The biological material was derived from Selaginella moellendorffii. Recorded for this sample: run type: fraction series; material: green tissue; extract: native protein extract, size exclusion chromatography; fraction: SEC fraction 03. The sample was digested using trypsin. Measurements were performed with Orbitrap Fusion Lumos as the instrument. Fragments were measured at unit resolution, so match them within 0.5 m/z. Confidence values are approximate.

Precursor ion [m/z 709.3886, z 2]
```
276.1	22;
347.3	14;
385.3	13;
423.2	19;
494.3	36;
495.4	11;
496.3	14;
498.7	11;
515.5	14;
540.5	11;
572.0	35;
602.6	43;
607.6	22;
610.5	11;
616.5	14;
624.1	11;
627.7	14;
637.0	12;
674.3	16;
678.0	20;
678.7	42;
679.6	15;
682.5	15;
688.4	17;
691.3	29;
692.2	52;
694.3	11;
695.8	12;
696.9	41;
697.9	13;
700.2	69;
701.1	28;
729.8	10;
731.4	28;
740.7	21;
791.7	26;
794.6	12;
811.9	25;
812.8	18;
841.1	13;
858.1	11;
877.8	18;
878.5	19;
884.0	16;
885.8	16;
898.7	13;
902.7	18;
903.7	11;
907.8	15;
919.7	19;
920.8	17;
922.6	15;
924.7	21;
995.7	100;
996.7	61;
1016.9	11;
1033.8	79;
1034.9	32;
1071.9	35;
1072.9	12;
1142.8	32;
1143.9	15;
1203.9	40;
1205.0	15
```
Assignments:
y3+: 347.3
b4+: 385.3
y4+: 494.3
y4+ 13C: 495.4
y11++: 602.6
y5+: 607.6
b6-NH3+: 610.5
b6+: 627.7
y6+: 678.7
y6+ 13C: 679.6
prec-H2O++: 700.2
b7+: 740.7
y7+: 791.7
b8-NH3+: 794.6
y8-NH3+: 902.7
y8-NH3+ 13C: 903.7
y8+: 919.7
b9+: 924.7
y9+: 1033.8
y9+ 13C: 1034.9
b10+: 1071.9
b10+ 13C: 1072.9
y11+: 1203.9
y11+ 13C: 1205.0
Suggested sequence: DVGLNQIALFEAK (0.99)
Calculated mass: 1416.7613 Da; Precursor error: +1.0 ppm; Matched intensity: 42%; Bond coverage: 8 of 12; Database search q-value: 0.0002; Observed mass: 1416.763 Da; Order not fixed by the main ion series: D1-V2, G3-L4, E11-K13